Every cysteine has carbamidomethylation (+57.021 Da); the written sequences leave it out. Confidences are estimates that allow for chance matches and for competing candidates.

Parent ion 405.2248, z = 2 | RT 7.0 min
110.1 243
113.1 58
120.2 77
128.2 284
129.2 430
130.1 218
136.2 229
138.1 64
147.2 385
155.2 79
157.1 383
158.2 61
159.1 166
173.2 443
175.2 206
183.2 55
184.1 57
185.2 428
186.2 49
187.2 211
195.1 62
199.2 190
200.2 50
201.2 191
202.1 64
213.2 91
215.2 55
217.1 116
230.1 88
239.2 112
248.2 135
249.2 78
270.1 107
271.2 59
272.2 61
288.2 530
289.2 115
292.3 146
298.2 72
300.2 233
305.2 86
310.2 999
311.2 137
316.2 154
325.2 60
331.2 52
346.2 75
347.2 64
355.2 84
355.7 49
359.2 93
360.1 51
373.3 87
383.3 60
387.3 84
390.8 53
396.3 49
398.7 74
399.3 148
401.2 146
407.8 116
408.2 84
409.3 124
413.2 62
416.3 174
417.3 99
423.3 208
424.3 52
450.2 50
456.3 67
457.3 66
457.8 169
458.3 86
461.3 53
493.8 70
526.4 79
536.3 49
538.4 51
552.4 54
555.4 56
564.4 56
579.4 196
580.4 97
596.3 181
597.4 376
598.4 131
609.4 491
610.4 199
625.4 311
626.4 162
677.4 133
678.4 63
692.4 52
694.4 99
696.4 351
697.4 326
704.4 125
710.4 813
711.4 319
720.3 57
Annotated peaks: {"147.2": "y1 +K", "310.2": "y2 +Y", "409.3": "y3 +V", "538.4": "y4 +E", "625.4": "y5 +S", "696.4": "y6 +A", "185.2": "b2 +LA", "272.2": "b3 +S", "401.2": "b4 +E", "129.2": "y1-H2O", "292.3": "y2-H2O", "383.3": "b4-H2O", "157.1": "a2", "136.2": "immonium Y", "626.4": "y5 M+1"}
Hits:
* LASEVYK (0.80)
* ISGEIYK (0.15)
The fragments do not clearly separate these candidates.
Precursor neutral mass: 808.435 Da

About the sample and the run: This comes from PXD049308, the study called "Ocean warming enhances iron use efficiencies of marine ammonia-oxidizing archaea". Material from Nitrosopumilus maritimus SCM1 was analysed. Sample details: strain: SCM1; material: whole cells; medium: trace metal clean medium with 1 mM ammonia. Proteolytic enzyme: trypsin. Measured on Orbitrap Fusion. Fragment tolerance: 0.5 m/z.